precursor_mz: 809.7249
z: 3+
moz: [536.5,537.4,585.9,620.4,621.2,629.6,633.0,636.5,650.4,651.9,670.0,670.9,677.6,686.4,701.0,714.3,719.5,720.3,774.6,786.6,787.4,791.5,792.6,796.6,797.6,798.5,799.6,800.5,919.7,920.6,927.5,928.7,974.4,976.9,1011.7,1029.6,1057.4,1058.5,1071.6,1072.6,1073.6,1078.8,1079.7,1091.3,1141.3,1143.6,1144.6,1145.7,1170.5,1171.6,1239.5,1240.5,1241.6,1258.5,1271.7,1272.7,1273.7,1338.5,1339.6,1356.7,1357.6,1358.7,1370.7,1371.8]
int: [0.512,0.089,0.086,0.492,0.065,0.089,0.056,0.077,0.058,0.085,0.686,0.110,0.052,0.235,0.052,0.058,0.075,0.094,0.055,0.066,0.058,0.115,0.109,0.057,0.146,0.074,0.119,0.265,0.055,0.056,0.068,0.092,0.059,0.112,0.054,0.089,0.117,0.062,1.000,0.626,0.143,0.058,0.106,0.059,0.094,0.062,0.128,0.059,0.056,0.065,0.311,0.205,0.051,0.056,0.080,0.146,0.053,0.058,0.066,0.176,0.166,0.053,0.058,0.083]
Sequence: TGYTGEDGFEISVPAENALDLTK [90%]
Elemental formula: C106H163N25O40
Calculated monoisotopic mass: 2426.1489 Da
Intensity explained: 58%
Bonds covered: 6 of 22
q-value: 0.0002
Organism: Ceratopteris richardii
Precursor neutral mass: 2426.153 Da
Annotated peaks:
m/z 1071.6: y10+
m/z 670.0: b13-H2O++
m/z 1072.6: y10+ 13C
m/z 536.5: y10++
m/z 620.4: b12-H2O++ or y12-H2O++
m/z 1239.5: b12-H2O+
m/z 686.4: y13++
m/z 1240.5: b12-H2O+ 13C
m/z 1356.7: b13+
m/z 1357.6: b13+ 13C
m/z 1057.4: b10+
m/z 976.9: b19++
m/z 1141.3: b22++
m/z 629.6: y12++ or b12++
m/z 585.9: y11++ or b11++
m/z 1058.5: b10+ 13C
m/z 1370.7: y13+
m/z 1170.5: b11+
m/z 774.6: y7+

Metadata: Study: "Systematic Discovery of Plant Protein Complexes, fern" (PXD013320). The sample was sourced from Ceratopteris richardii. Sample conditions: run type: fraction series; material: frond extract; extract: native extract, size exclusion chromatography. Proteolysis: trypsin. The instrument was Orbitrap Fusion. Fragment m/z values are accurate only to about 0.5.